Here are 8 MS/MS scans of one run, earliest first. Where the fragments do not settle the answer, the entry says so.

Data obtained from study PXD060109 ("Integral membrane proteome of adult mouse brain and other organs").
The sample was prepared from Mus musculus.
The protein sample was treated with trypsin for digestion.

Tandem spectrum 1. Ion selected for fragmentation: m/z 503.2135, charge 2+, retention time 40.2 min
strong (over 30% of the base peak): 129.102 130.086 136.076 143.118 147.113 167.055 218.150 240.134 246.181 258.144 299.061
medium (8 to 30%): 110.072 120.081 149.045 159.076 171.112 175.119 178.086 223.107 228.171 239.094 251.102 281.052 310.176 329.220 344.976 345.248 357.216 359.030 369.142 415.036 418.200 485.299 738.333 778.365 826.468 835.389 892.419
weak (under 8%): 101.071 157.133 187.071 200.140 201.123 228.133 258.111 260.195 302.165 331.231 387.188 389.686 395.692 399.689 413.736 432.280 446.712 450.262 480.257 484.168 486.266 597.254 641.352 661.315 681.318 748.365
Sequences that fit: {"YSGTLDC(+47.98)AK": "strong"}
Ions assigned:
ion	m/z
y1-H2O	129.10
y1-NH3	130.09
immonium Y	136.08
y1	147.11
y2-H2O	200.14
y2-NH3	201.12
y2	218.15
a2	223.11
b2	251.10
y3	369.14
GTLD internal	387.19
y4	484.17
y5	597.25

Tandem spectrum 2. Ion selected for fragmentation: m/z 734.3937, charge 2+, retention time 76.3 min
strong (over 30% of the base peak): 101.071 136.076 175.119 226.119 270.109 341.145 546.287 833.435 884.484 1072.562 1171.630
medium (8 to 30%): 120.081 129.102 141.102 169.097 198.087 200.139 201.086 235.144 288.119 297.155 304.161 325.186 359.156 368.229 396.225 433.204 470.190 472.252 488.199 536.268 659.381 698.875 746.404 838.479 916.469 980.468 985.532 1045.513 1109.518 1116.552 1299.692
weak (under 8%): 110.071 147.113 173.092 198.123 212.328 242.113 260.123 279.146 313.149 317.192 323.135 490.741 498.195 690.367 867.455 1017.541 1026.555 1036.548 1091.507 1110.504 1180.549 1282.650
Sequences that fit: {"APQVSTPT(+27.99)LVEAAR": "strong"}
Ions assigned:
ion	m/z
immonium Q	101.07
a2	141.10
b2	169.10
y1	175.12
b3-H2O	279.15
b3	297.16
y3	317.19
PQV internal	325.19
a4	368.23
b4	396.23
y13-NH3 2+	690.37
y13 2+	698.88
y8-NH3	867.46
y8	884.48
y9	985.53
y10	1072.56
y11	1171.63
y12-NH3	1282.65
y12	1299.69

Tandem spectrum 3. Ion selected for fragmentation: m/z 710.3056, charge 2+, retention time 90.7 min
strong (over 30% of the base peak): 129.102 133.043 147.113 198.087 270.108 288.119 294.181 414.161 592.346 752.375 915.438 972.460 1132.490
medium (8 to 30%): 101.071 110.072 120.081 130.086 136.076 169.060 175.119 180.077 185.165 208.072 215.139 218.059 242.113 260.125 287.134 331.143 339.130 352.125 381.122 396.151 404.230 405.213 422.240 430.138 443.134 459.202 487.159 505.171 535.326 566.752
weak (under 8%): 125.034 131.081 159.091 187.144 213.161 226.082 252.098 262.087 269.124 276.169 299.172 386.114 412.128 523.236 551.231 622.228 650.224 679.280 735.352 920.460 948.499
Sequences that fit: {"(+27.99)-TGTC(+57.02)GYC(+57.02)GLQFK": "strong"}
Ions assigned:
ion	m/z
immonium Q	101.07
immonium F	120.08
y1-H2O	129.10
y1-NH3	130.09
immonium C(cam)	133.04
immonium Y	136.08
y1	147.11
b2-H2O	169.06
C(+57.02)G internal	218.06
a3	260.13
TC(+57.02) internal	262.09
b3-H2O	270.11
y2-H2O	276.17
b3	288.12
y2	294.18
GLQ internal	299.17
C(+57.02)GL internal	331.14
C(+57.02)GY internal	381.12
y3-H2O	404.23
y3-NH3	405.21
y3	422.24
b4-H2O	430.14
C(+57.02)GLQ internal	459.20
b5-H2O	487.16
b5	505.17
y4	535.33
y9 2+	566.75
y5	592.35
b6-H2O	650.22
y6-NH3	735.35
y6	752.38
y7	915.44
y8	972.46
y9	1132.49

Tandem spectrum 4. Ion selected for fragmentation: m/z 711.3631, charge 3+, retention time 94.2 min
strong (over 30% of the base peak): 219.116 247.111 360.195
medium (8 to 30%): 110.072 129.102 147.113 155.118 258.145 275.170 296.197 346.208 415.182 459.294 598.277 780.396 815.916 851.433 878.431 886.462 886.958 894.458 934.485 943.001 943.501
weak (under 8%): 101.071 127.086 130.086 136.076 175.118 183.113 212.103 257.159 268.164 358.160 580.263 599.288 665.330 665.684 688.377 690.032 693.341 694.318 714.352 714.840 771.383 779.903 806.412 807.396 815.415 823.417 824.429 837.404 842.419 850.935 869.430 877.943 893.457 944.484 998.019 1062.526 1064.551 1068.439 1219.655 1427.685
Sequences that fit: {"M(+15.99)VLAAAGGVEHQQLLDLAQK with an aluminium ion in place of three protons (+23.958 Da); the site is not settled": "strong"}
Ions assigned:
ion	m/z
immonium Q	101.07
immonium H	110.07
y1-H2O	129.10
y1-NH3	130.09
y1	147.11
b2-CH4SO	183.11
a2	219.12
b2	247.11
y2-H2O	257.16
y2-NH3	258.15
y2	275.17
b3-CH4SO	296.20
y3	346.21
b3	360.20
y4	459.29
y5-H2O	580.26
y5	598.28
y11-NH3 2+	665.33
precursor-CH4SO 3+	690.03
y6-H2O	693.34
y12-H2O 2+	714.35
y14-H2O 2+	771.38
y14 2+	780.40
y15-NH3 2+	807.40
y15 2+	815.92
b16 2+	837.40
y16-H2O 2+	842.42
y16 2+	851.43
y17-H2O 2+	877.94
y17-NH3 2+	878.43
y17 2+	886.96
y8-H2O	934.49
y18 2+	943.50

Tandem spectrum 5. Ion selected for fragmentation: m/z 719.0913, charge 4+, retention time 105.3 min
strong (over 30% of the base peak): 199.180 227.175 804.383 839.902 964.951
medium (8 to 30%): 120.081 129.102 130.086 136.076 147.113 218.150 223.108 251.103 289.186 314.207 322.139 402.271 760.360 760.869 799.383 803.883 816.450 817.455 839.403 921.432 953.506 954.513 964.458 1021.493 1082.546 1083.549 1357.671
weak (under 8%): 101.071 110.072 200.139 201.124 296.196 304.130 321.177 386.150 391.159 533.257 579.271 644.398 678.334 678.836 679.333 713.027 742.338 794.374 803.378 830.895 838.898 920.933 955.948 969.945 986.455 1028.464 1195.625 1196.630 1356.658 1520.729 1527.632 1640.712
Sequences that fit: {"KYESAYGTQFTPC(+57.02)QLLLDHANN(+0.98)SSK": "weak", "KYESAYGTQFTPC(+57.02)QLLLDHAN(+0.98)NSSK": "very weak"}
These differ only in where the modification sits.
Ions assigned, taking the likeliest candidate:
ion	m/z
immonium Q	101.07
immonium H	110.07
immonium F	120.08
y1-H2O	129.10
y1-NH3	130.09
immonium Y	136.08
y1	147.11
y3	321.18
y14 3+	533.26
b5	579.27
b6	742.34
y14 2+	799.38
y9	986.46
b9	1028.46

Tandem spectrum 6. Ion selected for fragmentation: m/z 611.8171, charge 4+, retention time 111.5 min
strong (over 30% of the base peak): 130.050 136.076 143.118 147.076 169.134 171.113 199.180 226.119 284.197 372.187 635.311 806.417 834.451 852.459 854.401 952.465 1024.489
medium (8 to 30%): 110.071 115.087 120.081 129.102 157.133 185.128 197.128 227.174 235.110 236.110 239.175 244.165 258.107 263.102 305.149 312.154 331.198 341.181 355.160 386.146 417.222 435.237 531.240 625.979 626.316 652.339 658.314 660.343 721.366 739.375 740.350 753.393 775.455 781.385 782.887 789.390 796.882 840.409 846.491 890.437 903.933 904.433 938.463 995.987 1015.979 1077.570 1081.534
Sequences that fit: {"VALIGSPVDLTYRYDHLGDS(+27.99)PK": "moderate"}
Ions assigned:
ion	m/z
immonium H	110.07
y1-H2O	129.10
immonium Y	136.08
a2	143.12
AL-CO internal	157.13
PV-CO internal	169.13
b2	171.11
AL internal	185.13
PV internal	197.13
LI-CO internal	199.18
LI internal	227.17
y2	244.17
b3	284.20
PVD internal	312.15
y3-H2O	341.18
y5	531.24
y6-H2O	626.32
y16 3+	635.31
y12 2+	740.35
y7	781.39
y13 2+	796.88
y14 2+	854.40
y15 2+	903.93
y15 2+ 13C	904.43
y16 2+	952.47
y17 2+	995.99
y18-NH3 2+	1015.98
y18 2+	1024.49

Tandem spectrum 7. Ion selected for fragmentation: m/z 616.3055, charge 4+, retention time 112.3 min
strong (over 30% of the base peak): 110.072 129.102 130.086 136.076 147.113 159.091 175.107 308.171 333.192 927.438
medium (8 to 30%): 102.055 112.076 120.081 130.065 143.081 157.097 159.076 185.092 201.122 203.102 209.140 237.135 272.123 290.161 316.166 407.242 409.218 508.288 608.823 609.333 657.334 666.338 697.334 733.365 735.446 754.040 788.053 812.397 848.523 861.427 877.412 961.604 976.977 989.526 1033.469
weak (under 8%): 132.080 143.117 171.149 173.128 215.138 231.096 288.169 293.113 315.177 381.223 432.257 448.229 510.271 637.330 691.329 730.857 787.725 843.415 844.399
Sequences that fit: {"TTGLHVTEYEDNLKQS(+27.99)WVWK": "strong"}
Ions assigned:
ion	m/z
immonium E	102.06
immonium H	110.07
y1-H2O	129.10
y1-NH3	130.09
immonium Y	136.08
y1	147.11
TG internal	159.08
immonium W	159.09
VT-CO internal	173.13
a2	175.11
b2-H2O	185.09
VT internal	201.12
b2	203.10
HV-CO internal	209.14
TE internal	231.10
HV internal	237.14
EY internal	293.11
GLH internal	308.17
y2-NH3	316.17
y2	333.19
GLHV internal	407.24
TGLH internal	409.22
y3	432.26
b5	510.27
y9 2+	608.82
b6	609.33
y10-H2O 2+	657.33
y10 2+	666.34
y16 3+	697.33
y11 2+	730.86
y5	733.37
y18 3+	754.04
y19 3+	787.73
y19 3+ 13C	788.05
y12 2+	812.40
y6-H2O	843.42
y6-NH3	844.40
y6	861.43
y14 2+	927.44
y15 2+	976.98
y7	989.53

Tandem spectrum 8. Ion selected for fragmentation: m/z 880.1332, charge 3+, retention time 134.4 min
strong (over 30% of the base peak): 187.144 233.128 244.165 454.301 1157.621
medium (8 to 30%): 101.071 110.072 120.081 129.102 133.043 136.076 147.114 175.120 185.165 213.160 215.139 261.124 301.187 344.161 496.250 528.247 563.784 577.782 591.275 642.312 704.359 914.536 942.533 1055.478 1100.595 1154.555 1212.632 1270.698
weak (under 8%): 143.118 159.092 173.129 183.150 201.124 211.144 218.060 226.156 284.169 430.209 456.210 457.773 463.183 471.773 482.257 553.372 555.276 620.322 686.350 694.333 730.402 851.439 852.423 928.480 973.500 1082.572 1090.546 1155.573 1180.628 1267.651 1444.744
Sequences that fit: {"TIPYSDKLFGM(+15.99)VLGS(+27.99)APYTVPLPK": "very weak", "TIPYSDKLFGM(+15.99)VLGSAPYT(+27.99)VPLPK": "very weak"}
These differ only in where the modification sits.
Ions assigned, taking the likeliest candidate:
ion	m/z
immonium F	120.08
y1-H2O	129.10
immonium Y	136.08
y1	147.11
TV-CO internal	173.13
IP-CO internal	183.15
VL-CO internal	185.17
a2	187.14
TV internal	201.12
IP internal	211.14
VL internal	213.16
b2	215.14
y2-H2O	226.16
PY-CO internal	233.13
y2	244.17
PY internal	261.12
y4	454.30
y8 2+	457.77
PYSD internal	463.18
y5	553.37
PYSDK internal	591.28
PYSDKL internal	704.36
y8	914.54
y20 2+	1082.57
y10	1100.60
y11	1157.62
y22-CH4SO 2+	1180.63
y22 2+	1212.63
y12	1270.70